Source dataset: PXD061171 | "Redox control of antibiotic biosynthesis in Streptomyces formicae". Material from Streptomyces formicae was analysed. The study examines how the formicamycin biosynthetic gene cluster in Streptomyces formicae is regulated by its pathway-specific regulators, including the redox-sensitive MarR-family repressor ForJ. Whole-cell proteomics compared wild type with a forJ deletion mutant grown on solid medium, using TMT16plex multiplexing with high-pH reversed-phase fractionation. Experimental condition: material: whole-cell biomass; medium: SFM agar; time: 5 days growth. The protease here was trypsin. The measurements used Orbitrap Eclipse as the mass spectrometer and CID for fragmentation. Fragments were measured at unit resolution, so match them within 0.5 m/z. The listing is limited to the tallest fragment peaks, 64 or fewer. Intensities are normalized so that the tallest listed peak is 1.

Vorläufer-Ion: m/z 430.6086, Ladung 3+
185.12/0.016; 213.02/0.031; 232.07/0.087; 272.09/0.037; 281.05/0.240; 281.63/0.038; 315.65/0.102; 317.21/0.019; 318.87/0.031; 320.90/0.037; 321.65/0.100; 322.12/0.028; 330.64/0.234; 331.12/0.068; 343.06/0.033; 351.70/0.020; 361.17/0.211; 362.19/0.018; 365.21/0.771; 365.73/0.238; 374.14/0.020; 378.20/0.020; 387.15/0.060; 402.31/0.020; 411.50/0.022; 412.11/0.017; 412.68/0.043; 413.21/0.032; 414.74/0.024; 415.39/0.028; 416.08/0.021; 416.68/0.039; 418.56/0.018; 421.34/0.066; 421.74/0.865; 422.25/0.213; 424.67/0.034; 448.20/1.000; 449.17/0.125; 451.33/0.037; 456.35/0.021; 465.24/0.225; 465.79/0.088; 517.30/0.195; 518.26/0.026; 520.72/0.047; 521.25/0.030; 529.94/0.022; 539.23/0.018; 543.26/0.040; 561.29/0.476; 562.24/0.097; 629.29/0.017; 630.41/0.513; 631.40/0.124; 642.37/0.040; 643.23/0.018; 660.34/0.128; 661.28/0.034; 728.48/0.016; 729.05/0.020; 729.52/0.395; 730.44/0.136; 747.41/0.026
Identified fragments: 232.07 [y_2+], 361.17 [y_3+], 448.20 [y_4+], 561.29 [y_5+], 281.05 [y_5++], 660.34 [y_6+], 330.64 [y_6++], 517.30 [b_2+], 630.41 [b_3+], 729.52 [b_4+], 365.21 [b_4++], 421.74 [b_5++], 465.24 [b_6++], 529.94 [b_7++], 642.37 [y_6-H2O+], 321.65 [y_6-H2O++], 362.19 [y_3+ 13C], 449.17 [y_4+ 13C], 518.26 [b_2+ 13C], 562.24 [y_5+ 13C], 631.40 [b_3+ 13C], 643.23 [y_6-H2O+ 13C], 661.28 [y_6+ 13C], 730.44 [b_4+ 13C]
Best hit: [TMTpro]-VLIVLSEGR
Assignment confidence: leaning, 65%
Close rivals: [TMTpro]-VIIVLSEGR - doubtful, 30%
Mass alone cannot separate the I and L versions.
Observed mass: 1288.804 Da